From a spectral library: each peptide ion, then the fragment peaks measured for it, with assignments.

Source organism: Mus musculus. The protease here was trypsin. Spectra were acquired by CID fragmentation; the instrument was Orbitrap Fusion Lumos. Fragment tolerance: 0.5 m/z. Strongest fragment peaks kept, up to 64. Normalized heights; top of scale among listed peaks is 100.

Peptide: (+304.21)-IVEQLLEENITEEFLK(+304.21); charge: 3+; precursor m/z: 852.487
360.39;4%
373.10;2%
388.47;3%
406.58;2%
418.58;3% (b1)
444.67;3%
450.60;4%
451.66;71% (y1)
501.26;5%
507.50;3%
517.83;4%
546.65;2%
564.86;62%
566.47;2%
587.51;3%
620.54;3%
630.33;6%
646.63;2%
664.89;2%
687.39;9%
693.89;3%
711.71;26% (y3)
712.92;5%
716.55;3%
721.28;2%
729.90;3%
734.87;5%
742.91;2%
743.86;100% (b10^2+)
774.83;4%
776.75;5%
785.52;15%
794.40;24% (b11^2+)
822.70;2% (y4-18)
841.00;23%
858.91;6%
887.70;7% (b5)
888.89;2% (b5 iso1)
914.72;10%
923.41;66% (b13^2+)
969.65;7% (y5)
970.71;2% (y5 iso1)
982.96;6%
988.18;5%
996.00;2%
996.99;84% (b14^2+)
1000.66;13% (b6)
1001.82;6% (b6 iso1)
1044.74;3%
1053.42;73% (b15^2+)
1070.66;16% (y6)
1071.81;7% (y6 iso1)
1105.47;1%
1129.70;8% (b7)
1130.84;4% (b7 iso1)
1258.71;8% (b8)
1259.87;5% (b8 iso1)
1372.81;2% (b9)
1373.91;3%
1485.92;12% (b10)
1486.88;10% (b10 iso1)
1488.25;2%
1586.96;3% (b11)
1587.95;3% (b11 iso1)
Assignment confidence: confident